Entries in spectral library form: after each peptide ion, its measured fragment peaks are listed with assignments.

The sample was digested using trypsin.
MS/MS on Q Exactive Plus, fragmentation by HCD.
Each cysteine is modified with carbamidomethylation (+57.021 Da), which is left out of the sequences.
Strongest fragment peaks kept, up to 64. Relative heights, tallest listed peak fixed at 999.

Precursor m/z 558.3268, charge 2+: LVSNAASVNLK
78.048 20
84.045 75
84.082 91 Imm-K-NH3
86.097 999 Imm-L/I
90.095 25
97.102 38
97.107 42
101.071 24
102.056 135
110.072 99
116.071 21
117.091 27
120.081 122
123.081 20
129.103 76 y1-H2O+
134.028 23
136.076 70
137.117 73
147.112 27 y1+
156.077 40
157.134 120
158.118 30
173.092 82
175.119 110
178.054 27
185.129 187
185.165 583 a2+
186.088 31 internal NA
200.104 20
201.087 21
202.083 46 internal SN
210.027 37
213.160 132 b2+
228.133 27 internal NL
254.195 21
256.166 133
299.136 24
301.152 26 internal VSN
345.102 26
374.238 39 y3+
375.072 20
456.281 38 y4-NH3+
473.309 27 y4+
547.283 31
560.339 39 y5+
631.376 94 y6+
676.327 26
747.365 140
789.022 22
800.826 21
816.458 39 y8+
861.450 23
903.493 180 y9+
Conf.: almost certain, 99%